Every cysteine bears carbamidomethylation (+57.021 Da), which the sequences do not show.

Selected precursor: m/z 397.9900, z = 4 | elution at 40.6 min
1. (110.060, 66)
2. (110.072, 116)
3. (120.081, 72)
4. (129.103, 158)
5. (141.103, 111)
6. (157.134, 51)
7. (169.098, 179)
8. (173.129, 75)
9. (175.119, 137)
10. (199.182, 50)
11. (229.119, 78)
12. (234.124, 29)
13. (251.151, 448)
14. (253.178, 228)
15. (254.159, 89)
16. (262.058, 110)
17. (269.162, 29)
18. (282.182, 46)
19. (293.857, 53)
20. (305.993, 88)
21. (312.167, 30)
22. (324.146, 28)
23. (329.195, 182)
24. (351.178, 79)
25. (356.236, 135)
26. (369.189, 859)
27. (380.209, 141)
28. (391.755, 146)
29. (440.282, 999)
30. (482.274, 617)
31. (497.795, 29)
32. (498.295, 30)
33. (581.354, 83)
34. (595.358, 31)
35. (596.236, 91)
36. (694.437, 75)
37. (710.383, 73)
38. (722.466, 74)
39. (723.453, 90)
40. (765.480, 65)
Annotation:
y8 2+ 440.282
b3 369.189
b4 482.274
y3 329.195
int. PA 169.098
y7 2+ 391.755
y1 175.119
y6 2+ 356.236
int. PA-CO 141.103
b2 254.159
y5-NH3 581.354
b3-H2O 351.178
int. DL 229.119
y6-NH3 694.437
b6 710.383
y7-NH3 765.480
y8 3+ 293.857
int. PAL 282.182
b5 595.358
y3-NH3 312.167
y9 2+ 13C 498.295
y9 2+ 497.795
Peptide candidates:
1. RPDLLDPALLRPGR [0.45]
2. RPDIIDPAILRPGR [0.45]
Precursor neutral mass: 1587.931 Da

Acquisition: The specimen is from Homo sapiens. Fragmentation: HCD.